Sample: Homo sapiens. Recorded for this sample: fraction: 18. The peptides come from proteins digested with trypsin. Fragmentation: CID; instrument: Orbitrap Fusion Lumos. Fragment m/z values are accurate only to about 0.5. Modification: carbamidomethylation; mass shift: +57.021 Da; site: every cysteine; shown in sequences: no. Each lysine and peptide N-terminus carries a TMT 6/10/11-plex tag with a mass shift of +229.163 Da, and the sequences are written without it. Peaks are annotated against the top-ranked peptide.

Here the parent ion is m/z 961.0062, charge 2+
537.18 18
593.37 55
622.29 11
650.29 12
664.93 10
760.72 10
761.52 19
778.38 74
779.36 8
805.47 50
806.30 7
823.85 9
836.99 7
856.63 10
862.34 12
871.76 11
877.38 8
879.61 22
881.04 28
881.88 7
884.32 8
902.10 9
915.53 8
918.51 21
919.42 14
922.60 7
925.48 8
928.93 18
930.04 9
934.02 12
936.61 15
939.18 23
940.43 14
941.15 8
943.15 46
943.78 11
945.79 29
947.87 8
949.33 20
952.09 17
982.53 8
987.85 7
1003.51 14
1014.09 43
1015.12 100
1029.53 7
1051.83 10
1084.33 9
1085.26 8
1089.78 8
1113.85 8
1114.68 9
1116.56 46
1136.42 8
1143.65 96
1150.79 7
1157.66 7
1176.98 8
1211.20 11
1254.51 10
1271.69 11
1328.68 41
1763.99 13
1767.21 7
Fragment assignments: y(3) = 593.37, y(5) = 805.47, y(6) = 918.51, y(8) = 1143.65, y(9) = 1271.69, b(2) = 537.18, b(3) = 650.29, b(4) = 778.38, b(6) = 1003.51, b(7) = 1116.56, b(9) = 1328.68, y(7)-NH3 = 1029.53, b(4)-NH3 = 761.52, a(3) = 622.29, precursor-H2O^2 = 952.09, b(4) isotope = 779.36, y(5) isotope = 806.30, y(6) isotope = 919.42
Candidate sequences: {"FCIQPQLPDGCK": "99%"}
Modifications: only the fixed ones
Molecular formula: C79[13C]8H139N19[15N]2O23S2
Backbone bonds with an ion: 6 of 11
Protein match: Receptor-type tyrosine-protein phosphatase epsilon (PTPRE, P23469)
Location: 277-288
Organism: Homo sapiens
Precursor neutral mass: 1919.998 Da